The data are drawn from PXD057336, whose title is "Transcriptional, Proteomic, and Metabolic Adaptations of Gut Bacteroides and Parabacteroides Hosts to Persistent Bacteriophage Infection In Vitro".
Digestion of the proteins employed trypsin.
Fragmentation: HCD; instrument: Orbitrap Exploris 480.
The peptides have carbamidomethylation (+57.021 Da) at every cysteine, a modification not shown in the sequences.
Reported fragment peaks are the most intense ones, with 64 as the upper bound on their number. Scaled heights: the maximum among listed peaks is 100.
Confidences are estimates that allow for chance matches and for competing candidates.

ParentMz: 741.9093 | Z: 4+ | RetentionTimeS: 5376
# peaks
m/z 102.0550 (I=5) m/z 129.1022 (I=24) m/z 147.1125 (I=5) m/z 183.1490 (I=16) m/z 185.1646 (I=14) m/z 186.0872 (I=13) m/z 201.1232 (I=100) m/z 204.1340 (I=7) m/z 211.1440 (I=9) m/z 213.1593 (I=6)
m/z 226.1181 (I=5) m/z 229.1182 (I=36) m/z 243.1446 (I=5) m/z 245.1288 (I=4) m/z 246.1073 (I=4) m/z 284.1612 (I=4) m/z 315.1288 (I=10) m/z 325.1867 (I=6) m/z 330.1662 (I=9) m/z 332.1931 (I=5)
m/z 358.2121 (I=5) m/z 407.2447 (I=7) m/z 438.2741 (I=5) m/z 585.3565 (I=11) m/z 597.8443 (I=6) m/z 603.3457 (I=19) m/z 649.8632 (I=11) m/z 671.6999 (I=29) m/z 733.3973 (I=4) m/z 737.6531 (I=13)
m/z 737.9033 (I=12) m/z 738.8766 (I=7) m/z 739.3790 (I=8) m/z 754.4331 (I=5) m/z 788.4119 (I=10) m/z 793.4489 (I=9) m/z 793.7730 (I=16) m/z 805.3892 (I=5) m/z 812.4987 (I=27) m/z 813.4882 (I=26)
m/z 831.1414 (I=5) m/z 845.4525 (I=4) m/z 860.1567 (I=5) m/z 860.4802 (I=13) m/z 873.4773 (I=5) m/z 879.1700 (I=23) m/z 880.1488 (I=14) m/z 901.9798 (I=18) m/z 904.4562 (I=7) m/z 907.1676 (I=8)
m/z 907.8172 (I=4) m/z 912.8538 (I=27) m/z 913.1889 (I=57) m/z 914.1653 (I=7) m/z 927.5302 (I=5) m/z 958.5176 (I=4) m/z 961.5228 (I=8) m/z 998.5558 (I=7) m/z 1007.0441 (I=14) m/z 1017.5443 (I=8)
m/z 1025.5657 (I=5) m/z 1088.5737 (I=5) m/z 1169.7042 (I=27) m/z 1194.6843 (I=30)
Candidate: DLTGSITNIKGDEIANKPVANPLSALQGK
Certainty: 99%
Modifications: none; Chemical formula: C128H218N36O44; Calculated monoisotopic mass: 2963.5928 Da; Cleavages seen: 15 of 28; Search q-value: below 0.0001; Neutral mass: 2963.608 Da; Order taken from the database: D1-L2, G4-S5, T7-I9, G11-I14, A15-K17, P18-V19, P22-L23, S24-L26
What each peak is: 102.0550: Imm-E, 129.1022: y1-H2O, 147.1125: y1, 201.1232: a2, 204.1340: y2, 229.1182: b2, 246.1073: internal-TGS, 325.1867: internal-NPL, 330.1662: b3, 332.1931: y3, 407.2447: y8^2, 597.8443: y12^2, 603.3457: y6, 737.6531: prec-NH3^4, 737.9033: prec-NH3^4 iso1, 754.4331: y15^2, 793.4489: y23^3, 813.4882: y8, 831.1414: y24^3, 927.5302: y9, 961.5228: y19^2, 998.5558: y10, 1025.5657: y20^2, 1194.6843: y12